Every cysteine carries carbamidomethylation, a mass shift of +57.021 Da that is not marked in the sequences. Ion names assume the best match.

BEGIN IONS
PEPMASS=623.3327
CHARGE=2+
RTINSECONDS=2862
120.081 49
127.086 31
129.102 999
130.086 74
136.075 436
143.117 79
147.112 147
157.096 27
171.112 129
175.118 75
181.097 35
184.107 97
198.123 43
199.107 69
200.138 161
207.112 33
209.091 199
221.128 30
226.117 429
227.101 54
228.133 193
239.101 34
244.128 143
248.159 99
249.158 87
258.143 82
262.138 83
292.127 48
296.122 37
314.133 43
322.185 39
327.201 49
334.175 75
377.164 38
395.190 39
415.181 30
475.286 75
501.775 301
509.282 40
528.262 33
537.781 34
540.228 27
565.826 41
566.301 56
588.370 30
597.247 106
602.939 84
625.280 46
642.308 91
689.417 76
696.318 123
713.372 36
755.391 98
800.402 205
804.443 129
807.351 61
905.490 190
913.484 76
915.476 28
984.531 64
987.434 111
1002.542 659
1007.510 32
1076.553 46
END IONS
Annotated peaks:
147.112  y1 +K
248.159  y2 +T
475.286  y4 +NI
588.370  y5 +L
689.417  y6 +T
804.443  y7 +D
905.490  y8 +T
1002.542  y9 +P
501.775  y9^2
565.826  y10^2 +K
244.128  b2 +DK
129.102  y1-18
130.086  y1-17
984.531  y9-18
226.117  b2-18
227.101  b2-17
540.228  b5-17
296.122  int. PTD-18
314.133  int. PTD
327.201  int. KPT
415.181  int. PTDT
528.262  int. PTDTL
642.308  int. PTDTLN
Candidate: DKPTDTLNITK (0.99)
Molecular formula: C53H92N14O20 | Explained intensity: 53% | Source protein: Titin (Ttn, A2ASS6) | Specificity: one end was not made by the enzyme | Residues whose order the peaks leave open: N8-I9

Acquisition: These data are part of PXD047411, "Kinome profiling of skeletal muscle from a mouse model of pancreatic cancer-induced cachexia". The sample comes from Mus musculus. Sample conditions: strain: C57BL/6J; material: quadriceps muscle; extract: multiplexed kinase inhibitor bead enrichment. Peptides were generated by digestion with trypsin. Spectra were acquired by HCD fragmentation; the instrument was Q Exactive HF.